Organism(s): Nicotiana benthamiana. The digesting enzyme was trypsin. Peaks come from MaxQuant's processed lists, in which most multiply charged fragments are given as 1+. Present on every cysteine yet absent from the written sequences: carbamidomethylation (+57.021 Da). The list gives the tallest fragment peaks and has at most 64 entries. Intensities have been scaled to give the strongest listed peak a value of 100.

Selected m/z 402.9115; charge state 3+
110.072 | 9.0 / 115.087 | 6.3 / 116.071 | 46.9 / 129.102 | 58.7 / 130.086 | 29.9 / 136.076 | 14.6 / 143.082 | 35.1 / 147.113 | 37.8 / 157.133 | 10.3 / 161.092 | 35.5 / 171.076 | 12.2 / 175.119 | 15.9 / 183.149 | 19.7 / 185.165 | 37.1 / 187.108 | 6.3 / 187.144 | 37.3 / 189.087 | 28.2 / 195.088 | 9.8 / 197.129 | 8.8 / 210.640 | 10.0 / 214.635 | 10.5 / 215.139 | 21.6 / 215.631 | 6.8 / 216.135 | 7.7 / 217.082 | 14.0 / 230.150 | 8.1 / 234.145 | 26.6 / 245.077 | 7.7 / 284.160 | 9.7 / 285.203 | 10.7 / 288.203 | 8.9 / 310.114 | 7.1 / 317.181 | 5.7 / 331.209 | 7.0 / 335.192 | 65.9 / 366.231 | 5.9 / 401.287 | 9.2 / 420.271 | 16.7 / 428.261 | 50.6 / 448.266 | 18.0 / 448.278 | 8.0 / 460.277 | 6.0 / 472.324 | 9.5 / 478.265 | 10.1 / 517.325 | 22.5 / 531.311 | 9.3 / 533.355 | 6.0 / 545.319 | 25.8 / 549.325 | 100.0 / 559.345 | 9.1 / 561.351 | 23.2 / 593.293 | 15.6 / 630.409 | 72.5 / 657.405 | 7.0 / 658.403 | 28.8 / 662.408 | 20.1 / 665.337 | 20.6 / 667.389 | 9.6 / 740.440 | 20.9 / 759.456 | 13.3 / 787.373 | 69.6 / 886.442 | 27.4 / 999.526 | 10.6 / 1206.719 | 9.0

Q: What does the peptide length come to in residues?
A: The peptide has 10 residues.

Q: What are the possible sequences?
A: RKYPLTITSK [very strong]

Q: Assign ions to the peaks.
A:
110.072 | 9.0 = ? / 115.087 | 6.3 = ? / 116.071 | 46.9 = ? / 129.102 | 58.7 = y1-H2O / 130.086 | 29.9 = y1-NH3 / 136.076 | 14.6 = immonium Y / 143.082 | 35.1 = ? / 147.113 | 37.8 = y1 / 157.133 | 10.3 = ? / 161.092 | 35.5 = ? / 171.076 | 12.2 = ? / 175.119 | 15.9 = ? / 183.149 | 19.7 = ? / 185.165 | 37.1 = ? / 187.108 | 6.3 = ? / 187.144 | 37.3 = ? / 189.087 | 28.2 = ? / 195.088 | 9.8 = ? / 197.129 | 8.8 = ? / 210.640 | 10.0 = ? / 214.635 | 10.5 = ? / 215.139 | 21.6 = ? / 215.631 | 6.8 = b3-H2O²⁺ / 216.135 | 7.7 = y2-H2O / 217.082 | 14.0 = ? / 230.150 | 8.1 = ? / 234.145 | 26.6 = y2 / 245.077 | 7.7 = ? / 284.160 | 9.7 = ? / 285.203 | 10.7 = b2 / 288.203 | 8.9 = ? / 310.114 | 7.1 = ? / 317.181 | 5.7 = y3-H2O / 331.209 | 7.0 = ? / 335.192 | 65.9 = y3 / 366.231 | 5.9 = ? / 401.287 | 9.2 = ? / 420.271 | 16.7 = a3 / 428.261 | 50.6 = b7-NH3²⁺ / 448.266 | 18.0 = b3 / 448.278 | 8.0 = y4 / 460.277 | 6.0 = ? / 472.324 | 9.5 = ? / 478.265 | 10.1 = ? / 517.325 | 22.5 = a4 / 531.311 | 9.3 = y5-H2O / 533.355 | 6.0 = ? / 545.319 | 25.8 = b4 / 549.325 | 100.0 = y5 / 559.345 | 9.1 = ? / 561.351 | 23.2 = ? / 593.293 | 15.6 = ? / 630.409 | 72.5 = a5 / 657.405 | 7.0 = ? / 658.403 | 28.8 = b5 / 662.408 | 20.1 = y6 / 665.337 | 20.6 = ? / 667.389 | 9.6 = ? / 740.440 | 20.9 = ? / 759.456 | 13.3 = b6 / 787.373 | 69.6 = ? / 886.442 | 27.4 = ? / 999.526 | 10.6 = ? / 1206.719 | 9.0 = prec

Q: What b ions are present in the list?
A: b2, b3, b4, b5 and b6.

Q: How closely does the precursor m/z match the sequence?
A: By calculation the m/z is 402.9117, which means an error of -0.4 ppm.

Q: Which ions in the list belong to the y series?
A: y1, y2, y3, y4, y5 and y6.

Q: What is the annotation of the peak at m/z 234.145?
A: m/z 234.145 is assigned as y2, that is, the last 2 residues (SK), charge 1+.